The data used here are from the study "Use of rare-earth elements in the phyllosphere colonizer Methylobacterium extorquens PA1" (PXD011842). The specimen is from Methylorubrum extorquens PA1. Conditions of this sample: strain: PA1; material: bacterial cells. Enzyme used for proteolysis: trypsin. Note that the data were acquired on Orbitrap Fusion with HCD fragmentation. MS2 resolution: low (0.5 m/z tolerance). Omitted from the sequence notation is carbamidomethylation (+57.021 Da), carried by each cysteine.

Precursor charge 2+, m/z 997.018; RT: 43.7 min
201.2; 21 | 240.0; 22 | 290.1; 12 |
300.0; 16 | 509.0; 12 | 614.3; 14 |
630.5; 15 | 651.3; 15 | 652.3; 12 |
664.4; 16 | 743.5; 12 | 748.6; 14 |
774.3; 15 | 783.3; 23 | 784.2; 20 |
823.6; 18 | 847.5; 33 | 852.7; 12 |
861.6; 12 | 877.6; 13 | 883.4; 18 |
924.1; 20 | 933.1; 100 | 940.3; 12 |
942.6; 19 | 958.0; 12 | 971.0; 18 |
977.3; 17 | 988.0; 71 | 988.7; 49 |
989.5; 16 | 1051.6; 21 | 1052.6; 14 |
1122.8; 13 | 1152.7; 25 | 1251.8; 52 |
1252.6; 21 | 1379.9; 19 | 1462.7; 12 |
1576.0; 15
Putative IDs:
  DLAEGQKVTYEVEIDRK | near certain
Elemental formula: C86H141N23O31
Calculated monoisotopic mass: 1992.0164 Da
Share of listed intensity explained: 44%
Bond coverage: 9 of 16
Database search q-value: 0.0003
Precursor neutral mass: 1992.021 Da
Residues the ladder does not order: D1-A3, G5-Q6, Y10-E13, D15-R16
Peak labels: 201.2 a2, 614.3 b6, 783.3 y13++, 847.5 y14++, 924.1 b16++, 942.6 b9, 988.0 precursor-H2O++, 1051.6 y8, 1052.6 y8 M+1, 1152.7 y9, 1251.8 y10, 1252.6 y10 M+1, 1379.9 y11, 1462.7 b13, 1576.0 b14